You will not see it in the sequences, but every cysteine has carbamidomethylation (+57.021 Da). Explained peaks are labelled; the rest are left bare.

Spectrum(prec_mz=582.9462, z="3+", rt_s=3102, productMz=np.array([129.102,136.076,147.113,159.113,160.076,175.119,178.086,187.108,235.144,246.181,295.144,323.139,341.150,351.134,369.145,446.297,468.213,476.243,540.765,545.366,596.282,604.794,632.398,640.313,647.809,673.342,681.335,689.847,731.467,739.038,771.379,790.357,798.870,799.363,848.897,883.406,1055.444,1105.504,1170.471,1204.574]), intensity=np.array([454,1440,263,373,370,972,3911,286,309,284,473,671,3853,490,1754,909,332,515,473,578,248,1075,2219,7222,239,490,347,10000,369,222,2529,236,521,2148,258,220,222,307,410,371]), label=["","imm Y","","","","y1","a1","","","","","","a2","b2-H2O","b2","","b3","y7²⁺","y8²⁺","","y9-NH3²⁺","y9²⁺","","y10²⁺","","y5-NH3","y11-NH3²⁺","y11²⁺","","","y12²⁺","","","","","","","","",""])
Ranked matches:
- [+42.0106]-YYVAQENFPFRDR, probability 80%
Measured neutral mass: 1745.817 Da

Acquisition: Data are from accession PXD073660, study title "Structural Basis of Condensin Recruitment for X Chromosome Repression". Organism: Caenorhabditis elegans. The study asks how the C. elegans dosage compensation condensin IDC is recruited to the X chromosomes and identifies SDC-3 as an adaptor binding the DPY-27 elbow. Purified recombinant condensin IDC subcomplexes and SDC-3 fragments were cross-linked with BS3 and analysed by cross-linking mass spectrometry to support cryo-EM structural modelling. Conditions of this sample: treatment: BS3 cross-linking; dose: 0.5 mM BS3; extract: in-gel trypsin digest of cross-linked bands. Enzyme: trypsin. Acquisition was done on Orbitrap Ascend.